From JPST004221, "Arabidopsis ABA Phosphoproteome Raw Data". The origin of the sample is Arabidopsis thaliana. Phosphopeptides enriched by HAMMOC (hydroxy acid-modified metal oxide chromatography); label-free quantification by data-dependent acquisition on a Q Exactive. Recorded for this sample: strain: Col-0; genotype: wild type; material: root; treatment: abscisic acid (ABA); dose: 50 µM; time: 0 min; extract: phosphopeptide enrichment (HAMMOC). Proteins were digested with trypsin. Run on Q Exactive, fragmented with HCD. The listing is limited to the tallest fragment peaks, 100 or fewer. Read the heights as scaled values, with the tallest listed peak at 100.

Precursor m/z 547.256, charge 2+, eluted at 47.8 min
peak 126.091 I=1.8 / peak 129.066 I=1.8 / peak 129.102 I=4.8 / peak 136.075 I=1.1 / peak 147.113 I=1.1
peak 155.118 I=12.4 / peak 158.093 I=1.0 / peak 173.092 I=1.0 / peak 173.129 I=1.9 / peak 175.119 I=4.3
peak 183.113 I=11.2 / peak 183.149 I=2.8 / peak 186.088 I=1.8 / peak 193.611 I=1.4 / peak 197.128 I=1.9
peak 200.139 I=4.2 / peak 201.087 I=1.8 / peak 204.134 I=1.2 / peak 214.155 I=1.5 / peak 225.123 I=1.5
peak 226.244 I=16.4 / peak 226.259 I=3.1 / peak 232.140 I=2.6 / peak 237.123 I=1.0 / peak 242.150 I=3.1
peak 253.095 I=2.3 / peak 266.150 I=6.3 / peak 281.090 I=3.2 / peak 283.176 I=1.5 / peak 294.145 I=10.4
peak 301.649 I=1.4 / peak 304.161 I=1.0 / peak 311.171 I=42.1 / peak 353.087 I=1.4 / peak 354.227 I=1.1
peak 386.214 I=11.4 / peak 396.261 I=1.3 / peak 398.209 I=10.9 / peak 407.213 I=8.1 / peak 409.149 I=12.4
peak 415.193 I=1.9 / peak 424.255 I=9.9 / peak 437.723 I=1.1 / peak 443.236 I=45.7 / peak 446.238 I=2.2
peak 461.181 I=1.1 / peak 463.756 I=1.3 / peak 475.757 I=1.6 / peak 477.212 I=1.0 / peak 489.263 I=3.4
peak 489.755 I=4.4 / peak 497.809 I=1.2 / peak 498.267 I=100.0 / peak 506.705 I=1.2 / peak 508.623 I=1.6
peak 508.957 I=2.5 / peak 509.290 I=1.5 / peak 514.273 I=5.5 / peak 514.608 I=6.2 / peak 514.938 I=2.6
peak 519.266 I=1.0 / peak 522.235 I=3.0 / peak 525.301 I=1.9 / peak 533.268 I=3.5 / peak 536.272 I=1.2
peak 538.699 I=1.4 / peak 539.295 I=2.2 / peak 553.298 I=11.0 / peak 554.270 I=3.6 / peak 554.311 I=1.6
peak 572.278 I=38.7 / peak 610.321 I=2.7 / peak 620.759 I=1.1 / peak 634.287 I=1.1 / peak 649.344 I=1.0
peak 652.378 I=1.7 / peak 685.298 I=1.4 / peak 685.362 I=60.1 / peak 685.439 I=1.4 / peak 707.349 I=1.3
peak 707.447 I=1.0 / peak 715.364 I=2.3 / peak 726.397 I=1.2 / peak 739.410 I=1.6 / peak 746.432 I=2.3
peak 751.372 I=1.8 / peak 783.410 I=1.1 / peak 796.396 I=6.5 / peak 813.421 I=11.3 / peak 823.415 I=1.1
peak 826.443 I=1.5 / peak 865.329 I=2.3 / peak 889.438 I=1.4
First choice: S(+79.97)LQLEGPGGR 99%
Mods: phosphorylation on S1 | Monoisotopic mass: 1092.4965 Da | Bond coverage: 8 of 9 | Protein: Protein ENHANCED DISEASE RESISTANCE 4 (EDR4, Q9FHK4) | Protein's organism: Arabidopsis thaliana | Order not fixed by the main ion series: P7-G8
Marked peaks:
158.09,y1-NH3+
175.12,y1+
183.11,b2-H3PO4+
214.16,internal LQ-CO
232.14,y2+
242.15,internal LQ
253.10,a2+
281.09,b2+
311.17,b3-H3PO4+
386.21,y4+
398.21,y8-H2O++
407.21,y8++
409.15,b3+
424.26,b4-H3PO4+
443.24,y5+
463.76,y9++
498.27,precursor-H3PO4++
522.24,b4+
553.30,b5-H3PO4+
554.27,y6-H2O+
572.28,y6+
610.32,b6-H3PO4+
685.36,y7+
796.40,y8-NH3+
813.42,y8+